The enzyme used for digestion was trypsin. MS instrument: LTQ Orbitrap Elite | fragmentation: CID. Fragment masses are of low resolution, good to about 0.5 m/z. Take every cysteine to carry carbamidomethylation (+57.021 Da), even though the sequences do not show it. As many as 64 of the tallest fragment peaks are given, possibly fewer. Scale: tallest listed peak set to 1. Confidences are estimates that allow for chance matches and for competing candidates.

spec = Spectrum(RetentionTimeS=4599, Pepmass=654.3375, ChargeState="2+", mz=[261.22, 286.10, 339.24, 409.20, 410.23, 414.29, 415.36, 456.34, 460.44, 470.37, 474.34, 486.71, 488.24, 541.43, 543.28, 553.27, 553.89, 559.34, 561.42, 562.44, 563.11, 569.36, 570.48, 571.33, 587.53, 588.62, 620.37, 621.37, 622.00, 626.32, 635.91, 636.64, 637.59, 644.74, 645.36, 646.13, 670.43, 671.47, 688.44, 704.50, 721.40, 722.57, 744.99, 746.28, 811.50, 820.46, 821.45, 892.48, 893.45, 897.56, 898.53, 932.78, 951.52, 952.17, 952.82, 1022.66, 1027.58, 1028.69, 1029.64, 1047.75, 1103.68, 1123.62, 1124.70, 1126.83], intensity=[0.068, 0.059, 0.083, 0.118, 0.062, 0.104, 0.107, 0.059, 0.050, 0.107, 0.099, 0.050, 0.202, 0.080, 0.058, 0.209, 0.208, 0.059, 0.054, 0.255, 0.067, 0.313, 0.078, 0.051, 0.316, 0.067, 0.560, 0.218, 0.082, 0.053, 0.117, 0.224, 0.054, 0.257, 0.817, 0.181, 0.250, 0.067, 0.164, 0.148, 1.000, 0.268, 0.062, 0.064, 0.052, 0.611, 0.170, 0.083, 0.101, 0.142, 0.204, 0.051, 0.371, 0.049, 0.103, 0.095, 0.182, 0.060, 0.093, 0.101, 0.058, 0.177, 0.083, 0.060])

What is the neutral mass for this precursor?
1306.660 Da. Working: subtract the proton mass 1.00728 from the m/z, then multiply by 2.

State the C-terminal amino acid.
Lysine, i.e. K.

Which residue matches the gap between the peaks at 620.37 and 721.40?
With a residue mass of 101.05, threonine (T) matches the gap of 101.03.

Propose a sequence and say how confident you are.
1. IATAMVTPFDNK: very strong, 99%

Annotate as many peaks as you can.
261.22	y2
620.37	y5
721.40	y6
820.46	y7
951.52	y8
1022.66	y9
1123.62	y10
562.44	y10 2+
286.10	b3
488.24	b5
587.53	b6
688.44	b7
339.24	b4-H2O
470.37	b5-H2O
569.36	b6-H2O
670.43	b7-H2O
1029.64	b10-H2O
460.44	a5
559.34	a6
645.36	p-H2O 2+
570.48	b6-H2O 13C
588.62	b6 13C
621.37	y5 13C
671.47	b7-H2O 13C
722.57	y6 13C
821.45	y7 13C
1124.70	y10 13C